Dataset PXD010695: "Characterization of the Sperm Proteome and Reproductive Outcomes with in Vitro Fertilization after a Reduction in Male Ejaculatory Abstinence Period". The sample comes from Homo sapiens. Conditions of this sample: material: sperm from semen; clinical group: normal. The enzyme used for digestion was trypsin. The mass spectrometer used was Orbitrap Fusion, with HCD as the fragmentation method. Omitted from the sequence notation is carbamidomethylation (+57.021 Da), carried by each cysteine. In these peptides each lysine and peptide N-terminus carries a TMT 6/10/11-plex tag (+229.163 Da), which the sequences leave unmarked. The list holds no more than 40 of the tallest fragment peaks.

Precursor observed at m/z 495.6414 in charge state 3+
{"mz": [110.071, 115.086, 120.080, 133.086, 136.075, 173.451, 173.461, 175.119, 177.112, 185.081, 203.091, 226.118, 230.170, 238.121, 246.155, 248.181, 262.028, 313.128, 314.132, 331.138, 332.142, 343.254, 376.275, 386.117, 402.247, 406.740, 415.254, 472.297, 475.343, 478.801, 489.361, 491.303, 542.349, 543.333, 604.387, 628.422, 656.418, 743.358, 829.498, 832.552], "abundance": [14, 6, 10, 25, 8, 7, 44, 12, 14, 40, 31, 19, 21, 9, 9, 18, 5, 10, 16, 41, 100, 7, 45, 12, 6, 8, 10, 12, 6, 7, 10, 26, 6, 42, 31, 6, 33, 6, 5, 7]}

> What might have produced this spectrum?
1. IEAIPQIDK - 0.99

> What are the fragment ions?
y1 = 376.28; y2 = 491.30; y2^2 = 246.16; y3 = 604.39; y5 = 829.50; y5^2 = 415.25; b1 = 343.25; b2 = 472.30; b3 = 543.33; b4 = 656.42; y5-NH3^2 = 406.74; a4 = 628.42; whole tag = 230.17

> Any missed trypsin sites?
Zero missed sites.

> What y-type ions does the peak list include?
y1, y2, y3 and y5.